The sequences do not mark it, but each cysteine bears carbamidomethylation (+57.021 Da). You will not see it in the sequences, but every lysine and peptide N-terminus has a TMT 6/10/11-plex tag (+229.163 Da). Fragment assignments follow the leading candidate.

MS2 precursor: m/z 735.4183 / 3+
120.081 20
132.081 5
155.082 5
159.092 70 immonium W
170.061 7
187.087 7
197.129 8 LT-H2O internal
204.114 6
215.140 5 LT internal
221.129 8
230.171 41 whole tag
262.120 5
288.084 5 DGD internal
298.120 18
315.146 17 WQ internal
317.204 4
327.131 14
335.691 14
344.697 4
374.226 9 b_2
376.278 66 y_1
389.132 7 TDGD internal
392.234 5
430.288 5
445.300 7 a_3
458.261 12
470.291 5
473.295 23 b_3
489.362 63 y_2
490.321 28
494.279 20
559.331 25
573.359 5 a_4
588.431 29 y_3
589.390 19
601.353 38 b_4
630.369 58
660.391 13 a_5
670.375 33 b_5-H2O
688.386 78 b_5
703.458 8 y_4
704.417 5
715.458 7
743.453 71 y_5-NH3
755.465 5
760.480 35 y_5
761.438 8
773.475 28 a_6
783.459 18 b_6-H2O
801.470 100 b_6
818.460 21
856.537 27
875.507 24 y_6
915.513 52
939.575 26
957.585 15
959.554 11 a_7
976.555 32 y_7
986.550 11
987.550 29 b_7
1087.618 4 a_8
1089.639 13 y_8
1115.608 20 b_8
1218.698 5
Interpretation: GSVQSLWQLTDGDVLK
Estimated probability: 99%
Modifications: only the fixed ones; Chemical formula: C93[13C]8H164N22[15N]2O30; Calculated mass: 2203.2254 Da; Precursor mass error: +3.5 ppm; Bonds covered: 14 of 15; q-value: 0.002

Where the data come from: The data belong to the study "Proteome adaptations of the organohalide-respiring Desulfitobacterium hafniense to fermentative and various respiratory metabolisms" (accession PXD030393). Sample from Desulfitobacterium hafniense DCB-2. Recorded for this sample: strain: DCB-2; material: cells; extract: OFF-Gel peptide fraction; fraction: 01. Proteins were cut into peptides with trypsin. Run on Orbitrap Fusion Lumos, fragmented with HCD.